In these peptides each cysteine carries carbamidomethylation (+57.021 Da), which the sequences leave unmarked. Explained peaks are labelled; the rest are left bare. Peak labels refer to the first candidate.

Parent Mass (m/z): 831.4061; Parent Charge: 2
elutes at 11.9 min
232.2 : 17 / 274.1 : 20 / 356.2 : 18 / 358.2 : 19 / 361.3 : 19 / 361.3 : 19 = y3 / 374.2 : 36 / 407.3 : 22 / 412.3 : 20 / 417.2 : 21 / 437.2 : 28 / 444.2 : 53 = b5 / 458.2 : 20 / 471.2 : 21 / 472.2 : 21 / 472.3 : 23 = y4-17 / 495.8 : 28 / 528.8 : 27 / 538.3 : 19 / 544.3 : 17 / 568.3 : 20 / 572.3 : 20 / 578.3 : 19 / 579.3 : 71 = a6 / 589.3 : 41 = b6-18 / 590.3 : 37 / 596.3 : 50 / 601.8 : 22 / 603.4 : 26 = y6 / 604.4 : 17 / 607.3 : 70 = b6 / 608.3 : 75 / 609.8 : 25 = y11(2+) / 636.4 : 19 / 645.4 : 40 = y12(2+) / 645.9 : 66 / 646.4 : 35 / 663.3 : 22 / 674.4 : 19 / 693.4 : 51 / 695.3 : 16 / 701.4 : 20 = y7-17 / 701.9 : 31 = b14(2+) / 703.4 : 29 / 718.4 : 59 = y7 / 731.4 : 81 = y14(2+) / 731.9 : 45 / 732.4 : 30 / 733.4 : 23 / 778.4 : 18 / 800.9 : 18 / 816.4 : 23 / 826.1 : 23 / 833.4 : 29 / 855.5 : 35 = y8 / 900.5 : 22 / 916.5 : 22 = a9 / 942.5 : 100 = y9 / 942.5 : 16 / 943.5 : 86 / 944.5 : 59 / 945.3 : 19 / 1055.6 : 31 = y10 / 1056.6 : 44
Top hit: SIGDAYISHDGGQTIK [high, 99%]
Theoretical neutral mass: 1660.8057 Da; Error: -4.8 ppm; Intensity explained: 36%; Cleavages seen: 10 of 15; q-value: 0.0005; Neutral mass: 1660.798 Da

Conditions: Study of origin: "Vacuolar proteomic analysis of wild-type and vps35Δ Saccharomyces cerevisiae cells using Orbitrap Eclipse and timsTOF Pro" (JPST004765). Material from Saccharomyces cerevisiae was analysed. The sample: strain: BY4741; material: isolated vacuoles; genotype: vps35 deletion; time: stationary phase. Digestion: trypsin. The fragment scans are low resolution (about ±0.5 m/z).